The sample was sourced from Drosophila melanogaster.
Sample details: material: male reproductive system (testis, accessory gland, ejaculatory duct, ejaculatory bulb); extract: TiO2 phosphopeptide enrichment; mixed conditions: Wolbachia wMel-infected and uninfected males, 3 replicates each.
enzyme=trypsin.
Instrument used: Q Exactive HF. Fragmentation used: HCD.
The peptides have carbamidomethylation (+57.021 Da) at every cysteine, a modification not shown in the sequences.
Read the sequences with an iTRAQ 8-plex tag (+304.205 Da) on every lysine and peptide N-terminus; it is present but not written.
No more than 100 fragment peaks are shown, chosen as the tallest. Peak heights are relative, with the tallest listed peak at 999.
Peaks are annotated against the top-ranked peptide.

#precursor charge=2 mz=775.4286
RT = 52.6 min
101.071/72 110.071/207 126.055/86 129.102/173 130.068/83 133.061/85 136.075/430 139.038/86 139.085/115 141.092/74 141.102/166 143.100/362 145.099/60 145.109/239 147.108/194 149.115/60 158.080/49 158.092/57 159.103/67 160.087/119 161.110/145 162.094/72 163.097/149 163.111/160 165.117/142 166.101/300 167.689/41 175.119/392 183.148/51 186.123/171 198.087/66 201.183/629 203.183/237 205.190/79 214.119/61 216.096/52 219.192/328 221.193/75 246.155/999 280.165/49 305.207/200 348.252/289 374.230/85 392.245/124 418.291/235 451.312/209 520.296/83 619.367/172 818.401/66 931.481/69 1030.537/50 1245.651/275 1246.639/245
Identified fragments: 175.12 [y1]; 246.16 [y2]; 818.40 [y7]; 931.48 [y8]; 1030.54 [y9]; 392.25 [b1]; 520.30 [b2]; 619.37 [b3]; 158.09 [y1-NH3]; 101.07 [Imm-Q]
ID: SQVISQLEDAR [99%]
Modified residues: only the fixed ones
Error: +0.8 ppm
Bond coverage: 6 of 10
Taxon: Drosophila melanogaster
Observed mass: 1548.843 Da
Order taken from the database: S5-D9